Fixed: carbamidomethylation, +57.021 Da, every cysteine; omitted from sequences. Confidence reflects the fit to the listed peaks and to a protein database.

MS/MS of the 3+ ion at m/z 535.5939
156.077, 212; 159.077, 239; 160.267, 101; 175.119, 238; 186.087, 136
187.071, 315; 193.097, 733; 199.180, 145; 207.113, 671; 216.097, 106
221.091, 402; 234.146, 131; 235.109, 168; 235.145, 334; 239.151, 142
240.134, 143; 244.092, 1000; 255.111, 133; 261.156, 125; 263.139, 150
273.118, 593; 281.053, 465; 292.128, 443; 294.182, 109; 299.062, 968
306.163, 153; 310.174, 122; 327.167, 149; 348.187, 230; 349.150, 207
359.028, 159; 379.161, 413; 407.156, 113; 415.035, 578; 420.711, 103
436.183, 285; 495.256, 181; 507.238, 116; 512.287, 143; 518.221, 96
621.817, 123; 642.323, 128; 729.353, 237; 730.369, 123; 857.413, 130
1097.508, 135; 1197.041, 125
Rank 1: AYQKQEGASFFNSK
P(correct): 99%
Alternative assignments: none
Modifications: none
Observed mass: 1603.760 Da
Stretches of unproven order: A1-Y2, K4-E6, G7-A8, S13-K14
Peak annotations: 207.113 a2+ | 729.353 y6+ | 348.187 y3+ | 495.256 y4+ | 235.109 b2+ | 1097.508 y10-NH3+ | 234.146 y2+ | 857.413 y8+ | 642.323 y5+ | 621.817 y11++

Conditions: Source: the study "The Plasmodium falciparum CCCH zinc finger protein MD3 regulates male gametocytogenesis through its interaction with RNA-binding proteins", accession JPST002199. The digesting enzyme was trypsin. For these spectra the fragmentation method was HCD.